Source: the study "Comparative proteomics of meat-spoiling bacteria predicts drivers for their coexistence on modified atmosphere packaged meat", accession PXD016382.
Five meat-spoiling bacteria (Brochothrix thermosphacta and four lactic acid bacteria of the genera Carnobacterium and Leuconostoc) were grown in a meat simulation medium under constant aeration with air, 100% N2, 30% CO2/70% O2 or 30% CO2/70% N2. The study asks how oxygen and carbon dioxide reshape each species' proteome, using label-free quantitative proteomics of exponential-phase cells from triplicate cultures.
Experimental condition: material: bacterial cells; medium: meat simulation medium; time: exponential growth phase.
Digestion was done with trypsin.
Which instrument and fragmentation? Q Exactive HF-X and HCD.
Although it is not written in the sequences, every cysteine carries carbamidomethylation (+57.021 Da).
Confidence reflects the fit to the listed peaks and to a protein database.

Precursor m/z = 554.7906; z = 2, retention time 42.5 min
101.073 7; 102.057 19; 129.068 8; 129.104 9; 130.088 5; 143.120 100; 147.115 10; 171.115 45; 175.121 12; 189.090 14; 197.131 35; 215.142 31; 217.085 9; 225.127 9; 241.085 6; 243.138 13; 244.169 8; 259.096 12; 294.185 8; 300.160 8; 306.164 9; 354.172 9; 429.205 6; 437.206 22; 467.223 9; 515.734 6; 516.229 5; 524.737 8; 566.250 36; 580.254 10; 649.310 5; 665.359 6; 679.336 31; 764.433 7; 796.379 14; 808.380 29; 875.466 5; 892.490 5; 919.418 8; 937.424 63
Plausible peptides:
  SEQVEIEFK: 90%
Modifications: none
Molecular formula: C49H77N11O18
Precursor error: +19.7 ppm
Matched intensity: 16%
Cleavages seen: 5 of 8
Order taken from the database: S1-E2, E5-E7
Fragment assignments: 147.115 y1 | 294.185 y2 | 665.359 y5 | 764.433 y6 | 892.490 y7 | 217.085 b2 | 129.104 y1-H2O | 130.088 y1-NH3 | 875.466 y7-NH3 | 189.090 a2 | 101.073 imm Q | 102.057 imm E
Apparently also in the isolation window: AVEEIEMMR, charge 2, m/z 554.27; its peaks: 171.115 b2 | 175.121 y1 | 300.160 b3 | 306.164 y2 | 429.205 b4 | 437.206 y3 | 566.250 y4 | 679.336 y5 | 808.380 y6 | 937.424 y7